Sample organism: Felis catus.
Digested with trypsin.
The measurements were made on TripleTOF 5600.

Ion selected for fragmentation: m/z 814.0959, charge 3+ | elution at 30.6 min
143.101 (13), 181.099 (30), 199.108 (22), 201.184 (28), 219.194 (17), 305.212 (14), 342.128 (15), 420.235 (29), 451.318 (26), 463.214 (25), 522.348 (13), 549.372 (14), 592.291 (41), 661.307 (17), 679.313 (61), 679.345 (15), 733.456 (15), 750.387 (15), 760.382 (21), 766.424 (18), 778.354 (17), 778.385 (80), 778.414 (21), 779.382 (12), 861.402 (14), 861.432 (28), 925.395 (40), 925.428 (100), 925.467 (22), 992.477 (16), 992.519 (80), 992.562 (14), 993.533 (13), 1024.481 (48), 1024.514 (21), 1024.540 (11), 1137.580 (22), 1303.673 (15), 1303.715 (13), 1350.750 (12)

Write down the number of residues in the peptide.
A total of 17 residues.

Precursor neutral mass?
2439.266 Da, which is the difference m/z − 1.00728 multiplied by 3.

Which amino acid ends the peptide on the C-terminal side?
Lysine (K)

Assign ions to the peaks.
451.318,y1
522.348,y2
766.424,y4
992.519,y6
1303.715,y9
420.235,b1
592.291,b3
679.313,b4
778.385,b5
925.428,b6
1024.481,b7
1137.580,b8
661.307,b4-H2O
760.382,b5-H2O
199.108,internal PT
342.128,internal PED
305.212,intact tag
779.382,b5 iso1

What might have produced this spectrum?
(+304.21)-DGDSVM(+15.99)VLPTIPEDEAK(+304.21) - 99%

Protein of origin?
Peroxiredoxin-6 (PRDX6, A0ABI7WE97), residues 205 to 221.

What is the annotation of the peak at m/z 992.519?
Peak at m/z 992.519, assigned y6: the last 6 residues (PEDEAK), charge 1+.

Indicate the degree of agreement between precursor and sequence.
The deviation from the calculated m/z of 814.0961 is -0.2 ppm.